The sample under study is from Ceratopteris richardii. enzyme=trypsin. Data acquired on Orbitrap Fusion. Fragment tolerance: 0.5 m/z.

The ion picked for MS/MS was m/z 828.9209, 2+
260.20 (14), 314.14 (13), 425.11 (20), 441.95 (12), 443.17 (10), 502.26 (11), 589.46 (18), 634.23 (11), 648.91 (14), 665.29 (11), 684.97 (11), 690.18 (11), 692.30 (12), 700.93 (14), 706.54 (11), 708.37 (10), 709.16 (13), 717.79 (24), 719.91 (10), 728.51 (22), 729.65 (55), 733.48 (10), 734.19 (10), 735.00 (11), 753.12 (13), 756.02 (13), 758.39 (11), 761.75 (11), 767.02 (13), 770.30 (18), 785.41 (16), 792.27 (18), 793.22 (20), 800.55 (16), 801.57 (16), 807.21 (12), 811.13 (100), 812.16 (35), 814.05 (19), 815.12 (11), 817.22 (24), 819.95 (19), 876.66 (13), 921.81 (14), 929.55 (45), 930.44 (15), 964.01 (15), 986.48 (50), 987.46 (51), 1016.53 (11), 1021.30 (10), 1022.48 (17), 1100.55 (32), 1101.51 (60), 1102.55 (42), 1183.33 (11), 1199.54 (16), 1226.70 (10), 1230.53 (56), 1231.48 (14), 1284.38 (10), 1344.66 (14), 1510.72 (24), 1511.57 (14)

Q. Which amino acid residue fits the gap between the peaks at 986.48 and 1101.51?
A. The spacing comes out at 115.03. That corresponds to aspartate (D), residue mass 115.03.

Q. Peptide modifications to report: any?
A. No, there is none to report.

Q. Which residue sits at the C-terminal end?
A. Lysine, symbol K.

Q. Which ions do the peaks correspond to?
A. y2 260.20, b3 314.14, y5 589.46, b7 728.51, precursor-H2O^2 819.95, y9 929.55, y9 M+1 930.44, y10 986.48, y11 1101.51, y11 M+1 1102.55, y12 1230.53, y12 M+1 1231.48, b15 1510.72, b15 M+1 1511.57

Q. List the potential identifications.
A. AELLEDGPDGADTILK - 0.99

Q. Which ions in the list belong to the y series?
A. y2, y5, y9, y10, y11 and y12.

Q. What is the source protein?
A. H(+)-exporting diphosphatase (KP509_01G087500, A0A8T2VIW6), residues 47 to 62.

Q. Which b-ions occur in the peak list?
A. b3, b7 and b15.

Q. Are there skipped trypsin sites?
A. Count: 0.